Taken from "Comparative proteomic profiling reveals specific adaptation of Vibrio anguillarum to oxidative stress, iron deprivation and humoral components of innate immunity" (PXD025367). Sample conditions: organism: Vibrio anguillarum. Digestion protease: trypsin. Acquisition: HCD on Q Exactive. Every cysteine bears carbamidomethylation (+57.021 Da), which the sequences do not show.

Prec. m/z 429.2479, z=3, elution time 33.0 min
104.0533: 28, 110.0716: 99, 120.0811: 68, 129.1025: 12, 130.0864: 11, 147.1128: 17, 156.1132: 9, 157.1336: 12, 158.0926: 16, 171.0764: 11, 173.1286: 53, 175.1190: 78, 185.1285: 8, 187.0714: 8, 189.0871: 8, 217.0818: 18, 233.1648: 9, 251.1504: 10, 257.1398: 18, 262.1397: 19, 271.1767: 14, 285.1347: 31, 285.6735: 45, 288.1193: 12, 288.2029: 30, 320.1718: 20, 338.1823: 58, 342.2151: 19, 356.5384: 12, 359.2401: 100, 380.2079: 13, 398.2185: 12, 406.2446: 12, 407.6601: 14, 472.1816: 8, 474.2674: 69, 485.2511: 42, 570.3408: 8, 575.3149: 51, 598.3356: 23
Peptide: SLHFLLTDALR
Conf.: 0.99
Chemical formula: C59H96N16O16
Theoretical neutral mass: 1284.7190 Da
Precursor error: +2.2 ppm
Share of listed intensity explained: 80%
Bonds covered: 8 of 10
Precursor neutral mass: 1284.722 Da
Order not fixed by the main ion series: S1-H3
Peak labels: imm. H 110.0716, imm. F 120.0811, int. AL-CO 157.1336, y1-NH3 158.0926, a2 173.1286, y1 175.1190, int. AL 185.1285, int. DA 187.0714, int. TD-CO 189.0871, int. TD 217.0818, int. LH 251.1504, int. HF-CO 257.1398, y2-NH3 271.1767, int. HF 285.1347, int. TDA 288.1193, y2 288.2029, b3-H2O 320.1718, b3 338.1823, y3-NH3 342.2151, y3 359.2401, int. LHF 398.2185, y4 474.2674, b4 485.2511, a5 570.3408, y5 575.3149, b5 598.3356